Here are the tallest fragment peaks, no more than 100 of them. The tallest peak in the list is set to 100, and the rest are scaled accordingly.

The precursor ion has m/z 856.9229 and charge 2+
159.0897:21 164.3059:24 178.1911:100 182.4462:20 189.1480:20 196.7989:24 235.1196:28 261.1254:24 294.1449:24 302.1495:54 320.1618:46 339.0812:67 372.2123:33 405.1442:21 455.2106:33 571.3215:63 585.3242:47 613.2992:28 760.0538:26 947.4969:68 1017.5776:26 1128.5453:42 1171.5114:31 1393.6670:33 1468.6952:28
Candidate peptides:
- (fo)-KYPYWPHQPIENL 30%
- K(fo)YPYWPHQPIENL 5%
- none of these 65%
Ions assigned (top candidate):
immonium W 159.0897
b2-H2O 302.1495
b2 320.1618
y5 585.3242
b9²⁺ 613.2992
y8 947.4969
b8 1128.5453
y11 1393.6670

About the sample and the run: The origin of the sample is Homo sapiens. Recorded for this sample: material: retinal pigment epithelium, organelle-enriched fraction; clinical group: early AMD (Minnesota Grading System stage 2). Cleaved with trypsin. Run on Orbitrap Fusion Lumos.